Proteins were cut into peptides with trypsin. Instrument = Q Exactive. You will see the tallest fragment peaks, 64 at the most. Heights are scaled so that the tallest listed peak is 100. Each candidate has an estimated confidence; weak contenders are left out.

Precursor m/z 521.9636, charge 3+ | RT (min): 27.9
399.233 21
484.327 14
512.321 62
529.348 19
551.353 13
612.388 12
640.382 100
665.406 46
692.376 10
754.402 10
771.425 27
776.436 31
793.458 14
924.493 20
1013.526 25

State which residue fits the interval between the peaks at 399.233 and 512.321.
The distance between the peaks is 113.088, which fits the residue mass of leucine or isoleucine (L/I), 113.084.

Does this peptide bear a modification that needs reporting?
No reportable modification.

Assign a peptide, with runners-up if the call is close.
LREIQMQNYLKK
Reliability: 0.99

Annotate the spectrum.
551.353 -> y4+, 665.406 -> y5+, 793.458 -> y6+, 924.493 -> y7+, 399.233 -> b3+, 512.321 -> b4+, 640.382 -> b5+, 771.425 -> b6+, 1013.526 -> b8+, 776.436 -> y6-NH3+, 754.402 -> b6-NH3+, 484.327 -> a4+, 612.388 -> a5+

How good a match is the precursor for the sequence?
The theoretical m/z is 521.9607, which gives an error of +5.5 ppm.

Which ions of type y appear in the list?
y4, y5, y6 and y7.

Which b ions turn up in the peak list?
b3, b4, b5, b6 and b8.

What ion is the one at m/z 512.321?
The peak at m/z 512.321 is b4+: the first 4 residues (LREI), charge 1+.